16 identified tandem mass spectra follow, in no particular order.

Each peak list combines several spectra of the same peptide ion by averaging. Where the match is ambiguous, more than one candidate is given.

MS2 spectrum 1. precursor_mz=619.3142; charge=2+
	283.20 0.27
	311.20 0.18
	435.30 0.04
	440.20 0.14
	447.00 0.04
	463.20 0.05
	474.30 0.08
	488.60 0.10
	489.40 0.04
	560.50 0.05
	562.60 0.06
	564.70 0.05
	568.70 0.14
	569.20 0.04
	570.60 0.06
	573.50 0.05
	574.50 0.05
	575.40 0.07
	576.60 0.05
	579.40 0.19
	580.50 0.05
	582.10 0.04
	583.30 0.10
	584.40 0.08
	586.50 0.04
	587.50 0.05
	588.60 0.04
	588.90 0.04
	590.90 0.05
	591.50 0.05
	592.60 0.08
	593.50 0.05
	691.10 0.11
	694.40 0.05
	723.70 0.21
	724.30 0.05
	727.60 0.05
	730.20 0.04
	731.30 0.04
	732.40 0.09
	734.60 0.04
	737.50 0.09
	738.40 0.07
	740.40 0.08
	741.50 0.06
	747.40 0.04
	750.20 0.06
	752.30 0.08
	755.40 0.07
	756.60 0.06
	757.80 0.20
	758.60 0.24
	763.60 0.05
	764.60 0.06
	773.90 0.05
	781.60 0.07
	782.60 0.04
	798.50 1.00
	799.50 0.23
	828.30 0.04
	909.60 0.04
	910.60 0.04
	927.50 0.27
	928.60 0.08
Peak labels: {"y7": 798.50, "y8": 927.50, "a2": 283.20, "y7 isotope": 799.50, "b2": 311.20, "b3": 440.20, "y8 isotope": 928.60, "y4": 474.30, "b6-NH3": 747.40, "y8-H2O": 909.60}
Sequence: YFEPNLNNVK
Confidence: 90%
Explained intensity: 38%
Source protein: Polyadenylation factor subunit 2 (pfs2, Q9UTN4)
Protein positions: 149-158
Order taken from the database: Y1-F2, P4-L6, N7-K10

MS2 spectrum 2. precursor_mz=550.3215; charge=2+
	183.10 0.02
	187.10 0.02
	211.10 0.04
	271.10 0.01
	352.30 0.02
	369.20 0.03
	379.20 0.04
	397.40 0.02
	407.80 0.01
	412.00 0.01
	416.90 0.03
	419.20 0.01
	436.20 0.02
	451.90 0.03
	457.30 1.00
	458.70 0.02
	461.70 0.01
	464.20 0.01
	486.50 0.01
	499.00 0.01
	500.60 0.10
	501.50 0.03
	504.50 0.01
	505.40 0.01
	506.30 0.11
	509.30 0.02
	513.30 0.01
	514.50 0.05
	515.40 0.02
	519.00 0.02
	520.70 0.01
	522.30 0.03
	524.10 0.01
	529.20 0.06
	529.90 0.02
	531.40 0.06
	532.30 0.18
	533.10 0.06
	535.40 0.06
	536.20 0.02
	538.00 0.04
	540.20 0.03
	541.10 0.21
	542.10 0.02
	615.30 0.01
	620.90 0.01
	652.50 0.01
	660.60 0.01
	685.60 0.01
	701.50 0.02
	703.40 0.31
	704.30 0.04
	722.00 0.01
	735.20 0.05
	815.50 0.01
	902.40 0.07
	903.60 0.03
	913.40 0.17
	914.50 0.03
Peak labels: {"y9(2+)": 457.30, "y7": 703.40, "precursor-H2O(2+)": 541.10, "y9": 913.40, "y10(2+)": 500.60, "y7 isotope": 704.30, "b4-H2O": 379.20, "y9 isotope": 914.50, "a4": 369.20, "b4": 397.40}
Sequence: VSPLPSTLTGK
Confidence: 90%
Explained intensity: 58%
Source protein: Uncharacterized protein C725.03 (SPBC725.03, O94322)
Protein positions: 190-200
Order taken from the database: P3-L4, P5-K11

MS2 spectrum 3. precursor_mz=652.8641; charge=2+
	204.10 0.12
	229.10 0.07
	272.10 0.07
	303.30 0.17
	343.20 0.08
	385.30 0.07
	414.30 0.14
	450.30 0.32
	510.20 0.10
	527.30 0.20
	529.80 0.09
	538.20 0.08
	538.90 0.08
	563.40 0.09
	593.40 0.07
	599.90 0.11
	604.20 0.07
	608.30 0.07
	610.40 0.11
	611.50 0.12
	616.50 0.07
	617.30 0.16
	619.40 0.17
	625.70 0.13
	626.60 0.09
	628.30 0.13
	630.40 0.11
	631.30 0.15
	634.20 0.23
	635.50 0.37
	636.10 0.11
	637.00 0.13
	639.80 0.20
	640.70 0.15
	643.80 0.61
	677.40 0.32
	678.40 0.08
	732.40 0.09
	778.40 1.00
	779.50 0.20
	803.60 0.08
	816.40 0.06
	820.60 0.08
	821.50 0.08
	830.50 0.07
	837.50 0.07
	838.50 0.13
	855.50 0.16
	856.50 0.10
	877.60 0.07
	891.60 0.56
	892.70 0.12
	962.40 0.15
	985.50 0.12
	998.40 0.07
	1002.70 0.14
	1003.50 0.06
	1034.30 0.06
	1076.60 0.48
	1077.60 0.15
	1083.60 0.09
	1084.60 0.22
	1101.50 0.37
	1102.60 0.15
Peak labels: {"y7": 778.40, "precursor-H2O(2+)": 643.80, "y8": 891.60, "y10": 1076.60, "b10": 1101.50, "y6": 677.40, "y4": 450.30, "b10-NH3": 1084.60, "b5": 527.30, "y7 isotope": 779.50, "y3": 303.30, "b8": 855.50, "b10 isotope": 1102.60, "y9": 962.40, "y10 isotope": 1077.60, "b4": 414.30, "b9": 1002.70, "b6": 628.30, "b8-NH3": 838.50, "y8 isotope": 892.70, "b9-NH3": 985.50, "y2": 204.10, "b6-H2O": 610.40, "b8 isotope": 856.50, "b5-NH3": 510.20, "b10-H2O": 1083.60, "y5": 563.40, "b3": 343.20, "y10(2+)": 538.90, "y6 isotope": 678.40, "b2": 229.10, "b8-H2O": 837.50}
Sequence: VENALTNLFVGK
Confidence: 99%
Explained intensity: 66%
Source protein: Ubiquitin carboxyl-terminal hydrolase 5 (ubp5, Q09879)
Protein positions: 315-326
Order taken from the database: V1-E2, G11-K12

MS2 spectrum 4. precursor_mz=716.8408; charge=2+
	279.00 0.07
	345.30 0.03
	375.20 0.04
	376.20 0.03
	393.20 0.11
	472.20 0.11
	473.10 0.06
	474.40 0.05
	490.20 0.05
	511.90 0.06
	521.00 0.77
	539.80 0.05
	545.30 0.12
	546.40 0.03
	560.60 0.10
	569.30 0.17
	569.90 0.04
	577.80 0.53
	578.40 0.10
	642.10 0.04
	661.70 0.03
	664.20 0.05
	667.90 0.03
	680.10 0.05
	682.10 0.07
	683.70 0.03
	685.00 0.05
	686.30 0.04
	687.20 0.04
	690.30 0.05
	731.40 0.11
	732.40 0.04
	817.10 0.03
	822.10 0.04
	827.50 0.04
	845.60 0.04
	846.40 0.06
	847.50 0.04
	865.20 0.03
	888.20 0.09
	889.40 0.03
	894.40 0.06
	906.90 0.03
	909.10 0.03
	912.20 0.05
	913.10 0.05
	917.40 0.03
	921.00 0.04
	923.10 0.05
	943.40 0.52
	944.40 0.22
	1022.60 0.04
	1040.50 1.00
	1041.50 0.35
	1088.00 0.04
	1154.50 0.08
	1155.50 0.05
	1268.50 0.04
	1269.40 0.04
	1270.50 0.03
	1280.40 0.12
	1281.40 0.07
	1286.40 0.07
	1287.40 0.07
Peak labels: {"y9": 1040.50, "y9(2+)": 521.00, "y10(2+)": 577.80, "y8": 943.40, "y9 isotope": 1041.50, "y8 isotope": 944.40, "y5": 545.30, "b4-H2O or y8(2+)": 472.20, "b3": 393.20, "y6": 731.40, "b7": 888.20, "y10": 1154.50, "b2": 279.00, "y7": 846.40, "b4": 490.20, "y10 isotope": 1155.50, "y7 isotope": 847.50, "b3-H2O": 375.20, "b11-H2O": 1268.50, "y6 isotope": 732.40, "y5 isotope": 546.40, "y3": 345.30}
Sequence: YDNPPDWAEVVK
Confidence: 99%
Explained intensity: 67%
Source protein: Translation initiation factor rli1 (rli1, O60102)
Protein positions: 134-145
Order taken from the database: Y1-D2, A8-E9, V10-K12

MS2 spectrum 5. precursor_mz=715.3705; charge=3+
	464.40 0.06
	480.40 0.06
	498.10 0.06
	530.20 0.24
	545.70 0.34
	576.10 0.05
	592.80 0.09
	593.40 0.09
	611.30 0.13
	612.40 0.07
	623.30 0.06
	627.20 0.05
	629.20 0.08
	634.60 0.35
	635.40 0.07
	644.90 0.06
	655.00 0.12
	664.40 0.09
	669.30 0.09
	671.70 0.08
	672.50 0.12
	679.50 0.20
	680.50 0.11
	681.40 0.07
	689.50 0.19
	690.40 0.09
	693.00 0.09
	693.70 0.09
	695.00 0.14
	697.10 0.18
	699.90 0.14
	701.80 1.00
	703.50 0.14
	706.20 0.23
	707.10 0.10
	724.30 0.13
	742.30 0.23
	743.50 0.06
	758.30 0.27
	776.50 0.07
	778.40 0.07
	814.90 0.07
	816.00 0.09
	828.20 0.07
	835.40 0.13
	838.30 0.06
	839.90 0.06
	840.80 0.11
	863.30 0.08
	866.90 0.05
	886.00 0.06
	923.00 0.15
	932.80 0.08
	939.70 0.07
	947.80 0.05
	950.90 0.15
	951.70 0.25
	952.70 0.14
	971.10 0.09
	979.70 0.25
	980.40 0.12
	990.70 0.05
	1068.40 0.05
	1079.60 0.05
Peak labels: {"y13(2+)": 701.80, "y14(2+)": 758.30, "y18(2+)": 979.70, "b7": 742.30, "y17(2+)": 923.00, "b6-H2O": 611.30, "y8": 835.40, "y5": 593.40, "y6": 664.40, "b6": 629.20, "y7": 778.40, "b15(2+)": 776.50, "y15(2+)": 814.90, "b6-H2O isotope": 612.40, "y4": 464.40, "y10": 1079.60}
Sequence: SVLSELLPLLDEGNAEESTK
Confidence: 99%
Explained intensity: 34%
Source protein: Protein transport protein sec1 (sec1, O94590)
Protein positions: 387-406
Order taken from the database: S1-V2, S4-E5, P8-L10, D11-E12, E17-K20

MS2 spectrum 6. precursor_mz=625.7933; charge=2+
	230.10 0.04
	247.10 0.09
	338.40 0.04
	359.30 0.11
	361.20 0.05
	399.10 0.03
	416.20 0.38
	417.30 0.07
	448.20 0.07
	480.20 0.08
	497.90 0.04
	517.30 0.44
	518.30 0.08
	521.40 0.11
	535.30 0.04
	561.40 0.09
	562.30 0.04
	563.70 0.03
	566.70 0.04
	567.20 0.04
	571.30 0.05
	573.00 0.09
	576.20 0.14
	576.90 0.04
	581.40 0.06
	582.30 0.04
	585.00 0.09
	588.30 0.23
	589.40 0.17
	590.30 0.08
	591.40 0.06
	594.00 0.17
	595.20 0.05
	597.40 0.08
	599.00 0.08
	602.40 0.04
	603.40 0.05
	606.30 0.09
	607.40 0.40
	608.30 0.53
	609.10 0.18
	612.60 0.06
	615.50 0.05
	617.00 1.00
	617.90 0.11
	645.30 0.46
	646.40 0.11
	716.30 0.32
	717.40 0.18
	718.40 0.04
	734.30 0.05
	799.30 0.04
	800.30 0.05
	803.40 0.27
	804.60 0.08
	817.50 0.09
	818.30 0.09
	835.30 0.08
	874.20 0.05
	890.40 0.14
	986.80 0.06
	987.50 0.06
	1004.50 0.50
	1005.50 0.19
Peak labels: {"precursor-H2O(2+)": 617.00, "y11": 1004.50, "y7": 645.30, "y5": 517.30, "y4": 416.20, "y8": 716.30, "y9": 803.40, "y6": 588.30, "y11 isotope": 1005.50, "y8 isotope": 717.40, "y10": 890.40, "y12(2+)": 576.20, "y3": 359.30, "y7 isotope": 646.40, "b6": 606.30, "b2": 247.10, "b9": 835.30, "y9 isotope": 804.60, "b4": 448.20, "y4 isotope": 417.30, "y11-NH3": 987.50, "y6-NH3": 571.30, "b8": 734.30, "b3": 361.20, "b2-NH3": 230.10, "b5": 535.30, "y4-NH3": 399.10}
Sequence: VM[Oxidation]NSSAGATGPSR
Confidence: 99%
Explained intensity: 60%
Source protein: Microtubule integrity protein mal3 (mal3, Q10113)
Protein positions: 127-139
Order taken from the database: P11-R13

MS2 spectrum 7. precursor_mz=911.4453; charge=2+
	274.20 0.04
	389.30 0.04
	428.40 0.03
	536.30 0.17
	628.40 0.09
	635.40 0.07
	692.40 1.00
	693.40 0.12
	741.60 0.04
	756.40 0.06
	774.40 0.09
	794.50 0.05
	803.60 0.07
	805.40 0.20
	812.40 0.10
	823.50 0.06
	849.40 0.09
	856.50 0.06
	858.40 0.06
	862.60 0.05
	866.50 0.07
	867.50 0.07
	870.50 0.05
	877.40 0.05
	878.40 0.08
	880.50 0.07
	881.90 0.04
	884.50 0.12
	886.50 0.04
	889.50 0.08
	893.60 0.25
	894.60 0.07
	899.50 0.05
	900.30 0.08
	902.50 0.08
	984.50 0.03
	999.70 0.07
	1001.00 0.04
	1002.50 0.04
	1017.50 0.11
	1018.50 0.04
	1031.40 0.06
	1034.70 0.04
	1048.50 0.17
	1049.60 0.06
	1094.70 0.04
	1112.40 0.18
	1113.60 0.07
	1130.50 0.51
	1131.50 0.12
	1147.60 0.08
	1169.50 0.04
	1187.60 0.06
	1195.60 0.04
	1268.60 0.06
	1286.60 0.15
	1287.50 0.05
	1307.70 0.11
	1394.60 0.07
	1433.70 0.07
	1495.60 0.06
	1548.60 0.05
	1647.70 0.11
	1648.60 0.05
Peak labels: {"y6": 692.40, "b10": 1130.50, "y7": 805.40, "y9": 1048.50, "y4": 536.30, "b12": 1286.60, "y6 isotope": 693.40, "b10 isotope": 1131.50, "b8-H2O": 884.50, "b9": 1017.50, "y11": 1307.70, "b15": 1647.70, "y14(2+)": 812.40, "b7": 774.40, "y10": 1147.60, "y5": 635.40, "y12": 1394.60, "b13": 1433.70, "y13": 1495.60, "b12-H2O": 1268.60, "y9 isotope": 1049.60, "b7-H2O": 756.40, "b11": 1187.60, "b12 isotope": 1287.50, "b15 isotope": 1648.60, "b14": 1548.60, "y3": 389.30, "y2": 274.20, "b9 isotope": 1018.50, "b11-H2O": 1169.50, "b4": 428.40}
Sequence: VVQTSC[Carbamidomethyl]VQDIGVM[Oxidation]DVR
Confidence: 99%
Explained intensity: 64%
Source protein: Probable nucleolar GTP-binding protein 1 (nog1, O94659)
Protein positions: 318-333
Order taken from the database: Q8-D9

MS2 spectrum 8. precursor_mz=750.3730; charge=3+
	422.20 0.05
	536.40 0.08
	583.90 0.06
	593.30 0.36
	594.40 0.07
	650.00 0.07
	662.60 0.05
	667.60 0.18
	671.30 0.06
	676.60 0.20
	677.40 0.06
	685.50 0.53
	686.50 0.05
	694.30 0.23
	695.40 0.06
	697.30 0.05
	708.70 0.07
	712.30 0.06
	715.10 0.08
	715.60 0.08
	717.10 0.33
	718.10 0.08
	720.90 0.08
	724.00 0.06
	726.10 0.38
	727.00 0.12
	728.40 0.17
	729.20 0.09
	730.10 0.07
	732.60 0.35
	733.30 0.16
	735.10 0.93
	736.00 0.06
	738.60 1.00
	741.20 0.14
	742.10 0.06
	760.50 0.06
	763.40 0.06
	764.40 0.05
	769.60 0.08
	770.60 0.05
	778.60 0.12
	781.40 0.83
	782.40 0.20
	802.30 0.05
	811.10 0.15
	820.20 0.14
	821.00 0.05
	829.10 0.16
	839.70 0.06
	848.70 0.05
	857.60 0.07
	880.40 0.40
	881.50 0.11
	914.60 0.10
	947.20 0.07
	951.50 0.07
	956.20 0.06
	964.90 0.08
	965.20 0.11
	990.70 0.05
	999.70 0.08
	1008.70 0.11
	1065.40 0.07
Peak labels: {"b14(2+)": 735.10, "y8": 781.40, "b13(2+)": 685.50, "y9": 880.40, "b14-H2O(2+)": 726.10, "y6": 593.30, "y7": 694.30, "y8 isotope": 782.40, "b16(2+)": 829.10, "b15(2+)": 778.60, "y9 isotope": 881.50, "b19(2+)": 965.20, "b20(2+)": 1008.70, "b18(2+)": 914.60, "y5": 536.40, "b15-H2O(2+)": 769.60, "b17(2+)": 857.60, "y6 isotope": 594.40, "y10": 951.50, "b12(2+)": 650.00, "y8-H2O": 763.40, "y7 isotope": 695.40, "y4": 422.20}
Sequence: VFHVPVESSTTNAVSTGNTSSK
Confidence: 99%
Explained intensity: 52%
Source protein: Uncharacterized protein C458.02c (SPAC458.02c, Q9P3W6)
Protein positions: 295-316
Order taken from the database: V1-N12, S21-K22

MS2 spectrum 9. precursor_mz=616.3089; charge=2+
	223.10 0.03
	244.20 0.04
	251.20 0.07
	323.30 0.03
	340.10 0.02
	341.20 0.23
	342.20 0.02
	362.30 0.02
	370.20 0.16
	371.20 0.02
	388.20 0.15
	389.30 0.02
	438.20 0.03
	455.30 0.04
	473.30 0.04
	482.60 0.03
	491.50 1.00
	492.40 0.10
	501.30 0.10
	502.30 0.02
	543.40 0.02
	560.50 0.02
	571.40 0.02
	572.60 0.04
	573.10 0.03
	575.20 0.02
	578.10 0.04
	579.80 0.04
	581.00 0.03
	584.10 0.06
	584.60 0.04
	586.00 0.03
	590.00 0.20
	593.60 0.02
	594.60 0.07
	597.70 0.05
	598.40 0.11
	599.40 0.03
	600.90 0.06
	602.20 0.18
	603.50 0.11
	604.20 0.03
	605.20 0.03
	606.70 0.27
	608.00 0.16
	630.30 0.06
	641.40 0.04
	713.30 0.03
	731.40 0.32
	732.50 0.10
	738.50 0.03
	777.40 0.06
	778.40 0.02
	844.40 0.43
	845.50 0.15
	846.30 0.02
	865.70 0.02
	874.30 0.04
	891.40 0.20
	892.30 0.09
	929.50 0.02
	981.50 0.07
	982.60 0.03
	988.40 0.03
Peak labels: {"y8(2+)": 491.50, "y7": 844.40, "y6": 731.40, "y3": 341.20, "b7": 891.40, "y5": 602.20, "b3-H2O": 370.20, "b3": 388.20, "y7 isotope": 845.50, "y6 isotope": 732.50, "b4": 501.30, "b7 isotope": 892.30, "y8": 981.50, "b2": 251.20, "b5": 630.30, "b6": 777.40, "a4": 473.30, "b7-NH3": 874.30, "y4": 455.30, "y2": 244.20, "a2": 223.10, "y3-H2O": 323.30, "y4-NH3": 438.20, "y6-H2O": 713.30, "b8": 988.40, "y8 isotope": 982.60, "b6 isotope": 778.40, "b4 isotope": 502.30, "b3-H2O isotope": 371.20, "b3 isotope": 389.30}
Sequence: SYHLEFNPPK
Confidence: 99%
Explained intensity: 67%
Source protein: Adenylate kinase (adk1, P33075)
Protein positions: 140-149
Order taken from the database: S1-Y2, P9-K10

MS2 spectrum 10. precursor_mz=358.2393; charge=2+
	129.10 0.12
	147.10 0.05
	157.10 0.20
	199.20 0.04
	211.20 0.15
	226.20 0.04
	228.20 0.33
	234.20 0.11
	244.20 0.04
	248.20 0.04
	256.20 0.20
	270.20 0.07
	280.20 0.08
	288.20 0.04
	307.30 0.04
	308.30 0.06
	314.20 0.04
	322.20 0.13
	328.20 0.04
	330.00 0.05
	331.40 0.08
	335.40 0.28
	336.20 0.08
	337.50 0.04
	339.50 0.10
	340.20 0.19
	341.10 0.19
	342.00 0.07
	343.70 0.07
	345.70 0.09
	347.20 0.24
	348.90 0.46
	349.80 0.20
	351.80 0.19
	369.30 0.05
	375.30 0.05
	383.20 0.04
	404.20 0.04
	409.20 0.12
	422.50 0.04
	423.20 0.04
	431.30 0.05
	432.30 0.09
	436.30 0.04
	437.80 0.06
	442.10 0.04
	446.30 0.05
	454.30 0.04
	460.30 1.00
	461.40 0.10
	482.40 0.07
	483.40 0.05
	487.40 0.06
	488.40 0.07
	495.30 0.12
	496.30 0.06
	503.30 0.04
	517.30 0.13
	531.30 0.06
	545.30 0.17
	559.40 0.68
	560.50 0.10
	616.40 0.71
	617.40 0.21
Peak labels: {"y4": 460.30, "y6": 616.40, "y5": 559.40, "precursor-H2O(2+)": 348.90, "a3": 228.20, "y3": 347.20, "y6 isotope": 617.40, "b3": 256.20, "b2": 157.10, "a2 or y1-H2O": 129.10, "y2": 234.20, "y4 isotope": 461.40, "y5 isotope": 560.50, "y5(2+)": 280.20, "b5": 482.40, "y1": 147.10, "b4": 369.30, "a5": 454.30}
Sequence: VGVLLSK
Confidence: 99%
Explained intensity: 56%
Source protein: Uncharacterized protein C13G1.09 (SPBC13G1.09, O60071)
Protein positions: 201-207
Order taken from the database: none

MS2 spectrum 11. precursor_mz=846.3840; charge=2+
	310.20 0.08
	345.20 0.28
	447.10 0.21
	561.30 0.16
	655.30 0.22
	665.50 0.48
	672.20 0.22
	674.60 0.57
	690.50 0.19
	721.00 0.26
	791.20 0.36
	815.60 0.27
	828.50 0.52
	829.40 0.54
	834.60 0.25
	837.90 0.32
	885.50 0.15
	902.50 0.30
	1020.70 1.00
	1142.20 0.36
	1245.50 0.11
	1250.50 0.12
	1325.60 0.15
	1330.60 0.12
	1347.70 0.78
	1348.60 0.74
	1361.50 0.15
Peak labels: {"y9": 1020.70, "y12": 1347.70, "y12 isotope": 1348.60, "y12(2+)": 674.60, "y12-H2O(2+)": 665.50, "b8": 902.50, "b3": 345.20, "b6-NH3": 655.30, "b6": 672.20, "y4": 447.10, "b8-NH3": 885.50, "y12-NH3": 1330.60, "y11": 1250.50, "b11": 1245.50}
Sequence: TNEPTETETEIDANK
Confidence: 90%
Explained intensity: 60%
Source protein: Mediator of RNA polymerase II transcription subunit 4 (med4, Q9Y821)
Protein positions: 177-191
Order taken from the database: T1-E3, T5-E6, T7-E8, T9-I11, D12-K15

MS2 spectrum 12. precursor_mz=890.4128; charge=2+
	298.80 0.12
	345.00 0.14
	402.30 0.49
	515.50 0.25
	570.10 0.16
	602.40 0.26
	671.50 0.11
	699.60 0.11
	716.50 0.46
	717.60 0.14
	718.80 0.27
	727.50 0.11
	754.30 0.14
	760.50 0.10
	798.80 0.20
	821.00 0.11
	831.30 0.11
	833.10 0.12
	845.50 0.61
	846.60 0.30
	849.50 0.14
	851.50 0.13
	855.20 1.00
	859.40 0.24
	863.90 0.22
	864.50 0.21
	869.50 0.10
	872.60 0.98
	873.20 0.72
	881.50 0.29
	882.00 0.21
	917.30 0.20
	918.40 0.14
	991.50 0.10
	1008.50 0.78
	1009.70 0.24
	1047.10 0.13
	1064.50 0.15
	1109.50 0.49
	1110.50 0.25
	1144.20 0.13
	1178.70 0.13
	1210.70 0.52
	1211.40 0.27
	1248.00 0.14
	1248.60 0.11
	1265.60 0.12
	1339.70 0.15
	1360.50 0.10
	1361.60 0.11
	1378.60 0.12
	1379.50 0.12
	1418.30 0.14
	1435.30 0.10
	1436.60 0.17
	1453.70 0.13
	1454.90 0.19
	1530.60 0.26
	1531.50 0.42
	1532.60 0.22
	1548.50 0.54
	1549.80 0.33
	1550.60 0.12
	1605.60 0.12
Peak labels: {"y9": 1008.50, "y8": 845.50, "y11": 1210.70, "y10": 1109.50, "y4": 402.30, "y7": 716.50, "y8 isotope": 846.60, "precursor-H2O(2+)": 881.50, "y6": 602.40, "y5": 515.50, "y10 isotope": 1110.50, "b8": 1064.50, "y12": 1339.70, "y7 isotope": 717.60, "b6-H2O": 754.30, "y13": 1453.70, "b11": 1378.60, "b11 isotope": 1379.50, "b10": 1265.60, "b11-NH3": 1361.60, "b10-NH3": 1248.60, "y13(2+)": 727.50, "y9-NH3": 991.50}
Sequence: YYNETTYENSLGIGR
Confidence: 99%
Explained intensity: 39%
Source protein: Origin recognition complex subunit 2 (orc2, Q09142)
Protein positions: 403-417
Order taken from the database: G12-R15

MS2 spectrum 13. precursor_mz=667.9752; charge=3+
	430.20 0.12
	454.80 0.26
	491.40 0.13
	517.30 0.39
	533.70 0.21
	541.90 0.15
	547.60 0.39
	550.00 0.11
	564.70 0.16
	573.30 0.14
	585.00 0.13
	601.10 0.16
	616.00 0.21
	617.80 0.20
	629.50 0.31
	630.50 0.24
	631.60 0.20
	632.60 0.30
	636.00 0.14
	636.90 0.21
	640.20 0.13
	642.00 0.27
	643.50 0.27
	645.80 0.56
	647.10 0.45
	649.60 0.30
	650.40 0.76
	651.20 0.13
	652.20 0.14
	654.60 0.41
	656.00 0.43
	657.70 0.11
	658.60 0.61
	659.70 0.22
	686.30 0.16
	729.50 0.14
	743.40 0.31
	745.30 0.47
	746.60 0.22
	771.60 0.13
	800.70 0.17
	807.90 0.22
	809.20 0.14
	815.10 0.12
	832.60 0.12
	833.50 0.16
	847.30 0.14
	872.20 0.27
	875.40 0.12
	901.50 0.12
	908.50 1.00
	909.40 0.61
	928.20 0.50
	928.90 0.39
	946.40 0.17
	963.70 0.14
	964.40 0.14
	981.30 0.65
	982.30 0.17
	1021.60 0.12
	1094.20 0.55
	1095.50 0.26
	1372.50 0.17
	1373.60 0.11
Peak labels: {"y7 or y14(2+)": 908.50, "b8": 981.30, "b15(2+)": 928.20, "y6": 745.30, "y4": 517.30, "b9(2+)": 547.60, "b12(2+)": 743.40, "b10(2+)": 629.50, "b14(2+)": 872.20, "y7(2+)": 454.80, "b13(2+)": 807.90, "b11": 1372.50, "b8 isotope": 982.30, "y11(2+)": 729.50, "y9(2+)": 585.00, "b8(2+)": 491.40, "y8": 1021.60, "b4": 430.20, "b11 isotope": 1373.60}
Sequence: VSNEDEC[Carbamidomethyl]FIYDIEQLK
Confidence: 99%
Explained intensity: 35%
Source protein: Uncharacterized WD repeat-containing protein C63.06 (SPCC63.06, Q9Y7T2)
Protein positions: 10-25
Order taken from the database: V1-E4, E6-C7

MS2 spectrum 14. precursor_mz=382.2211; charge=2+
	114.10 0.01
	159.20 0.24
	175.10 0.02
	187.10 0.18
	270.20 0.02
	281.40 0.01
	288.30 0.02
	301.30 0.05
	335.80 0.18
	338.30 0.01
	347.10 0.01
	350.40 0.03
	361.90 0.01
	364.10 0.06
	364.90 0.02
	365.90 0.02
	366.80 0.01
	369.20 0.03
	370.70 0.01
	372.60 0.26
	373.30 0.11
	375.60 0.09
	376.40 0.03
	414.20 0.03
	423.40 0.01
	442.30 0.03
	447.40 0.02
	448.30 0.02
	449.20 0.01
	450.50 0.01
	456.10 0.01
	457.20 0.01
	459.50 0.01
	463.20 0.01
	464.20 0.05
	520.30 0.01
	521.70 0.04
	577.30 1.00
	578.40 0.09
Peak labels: {"y5": 577.30, "a2": 159.20, "b2": 187.10, "precursor-H2O(2+)": 373.30, "y5 isotope": 578.40, "y3": 301.30, "y4": 414.20, "b3": 350.40}
Sequence: SVYLGPK
Confidence: 98%
Explained intensity: 61%
Source protein: Flavohemoprotein (SPAC869.02c, Q9URY5)
Protein positions: 196-202
Order taken from the database: S1-V2, G5-K7

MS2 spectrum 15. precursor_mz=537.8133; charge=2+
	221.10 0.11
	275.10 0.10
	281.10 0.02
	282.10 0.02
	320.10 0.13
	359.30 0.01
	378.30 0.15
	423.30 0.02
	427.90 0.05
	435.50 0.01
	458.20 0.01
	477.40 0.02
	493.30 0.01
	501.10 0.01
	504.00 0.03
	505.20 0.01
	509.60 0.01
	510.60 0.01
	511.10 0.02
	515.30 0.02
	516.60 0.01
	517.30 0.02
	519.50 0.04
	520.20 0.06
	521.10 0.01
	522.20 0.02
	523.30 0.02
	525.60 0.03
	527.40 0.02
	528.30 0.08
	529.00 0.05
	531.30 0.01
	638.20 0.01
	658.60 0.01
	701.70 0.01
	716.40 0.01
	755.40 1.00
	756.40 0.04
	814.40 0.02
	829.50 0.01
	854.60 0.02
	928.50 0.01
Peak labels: {"y7": 755.40, "y7(2+)": 378.30, "b3": 320.10, "b2": 221.10, "b5-H2O": 528.30, "y8(2+)": 427.90, "y7 isotope": 756.40, "y8": 854.60}
Sequence: YGVPEAVIVK
Confidence: 99%
Explained intensity: 69%
Source protein: Protein kri1 (kri1, Q09799)
Protein positions: 519-528
Order taken from the database: Y1-G2, P4-K10

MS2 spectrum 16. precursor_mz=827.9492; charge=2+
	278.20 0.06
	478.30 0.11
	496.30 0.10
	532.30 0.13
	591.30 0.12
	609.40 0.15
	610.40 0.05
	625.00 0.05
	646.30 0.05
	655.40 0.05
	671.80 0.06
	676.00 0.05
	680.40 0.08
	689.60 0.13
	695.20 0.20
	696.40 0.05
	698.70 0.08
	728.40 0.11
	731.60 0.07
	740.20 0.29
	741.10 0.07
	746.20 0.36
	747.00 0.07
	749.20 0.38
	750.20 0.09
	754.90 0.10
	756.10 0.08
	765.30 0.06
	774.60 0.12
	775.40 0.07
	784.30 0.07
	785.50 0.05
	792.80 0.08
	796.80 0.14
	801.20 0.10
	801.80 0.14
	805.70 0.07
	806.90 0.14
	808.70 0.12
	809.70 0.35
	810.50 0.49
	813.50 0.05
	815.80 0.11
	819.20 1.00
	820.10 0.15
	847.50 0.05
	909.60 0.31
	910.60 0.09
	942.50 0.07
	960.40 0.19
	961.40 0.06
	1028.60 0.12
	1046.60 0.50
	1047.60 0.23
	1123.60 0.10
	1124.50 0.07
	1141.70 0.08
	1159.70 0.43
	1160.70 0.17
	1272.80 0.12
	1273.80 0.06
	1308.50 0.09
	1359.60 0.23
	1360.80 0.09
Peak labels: {"precursor-H2O(2+)": 819.20, "y9": 1046.60, "y10": 1159.70, "y13(2+)": 749.20, "b7 or b14-H2O(2+)": 746.20, "y8": 909.60, "y12": 1359.60, "y9 isotope": 1047.60, "y6": 695.20, "b9": 960.40, "y10 isotope": 1160.70, "b6": 609.40, "y5": 532.30, "y11": 1272.80, "b6-H2O": 591.30, "y9-H2O": 1028.60, "y7": 808.70, "b5-H2O": 478.30, "b7-H2O": 728.40, "b10": 1123.60, "b14(2+)": 754.90, "b5": 496.30, "b12": 1308.50, "y8 isotope": 910.60, "y10-H2O": 1141.70, "y12(2+)": 680.40, "b10 isotope": 1124.50, "b9-H2O": 942.50, "y11 isotope": 1273.80, "b9 isotope": 961.40, "b3-H2O": 278.20, "b8": 847.50, "b6 isotope": 610.40}
Sequence: TGHSILHTLYGQSLK
Confidence: 99%
Explained intensity: 64%
Source protein: Probable succinate dehydrogenase [ubiquinone] flavoprotein subunit, mitochondrial (sdh1, Q9UTJ7)
Protein positions: 189-203
Order taken from the database: T1-G2, G11-Q12, S13-L14

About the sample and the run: The sample is from Schizosaccharomyces pombe. The peptide ions were fragmented by CID. The fragment scans are low resolution (about ±0.5 m/z).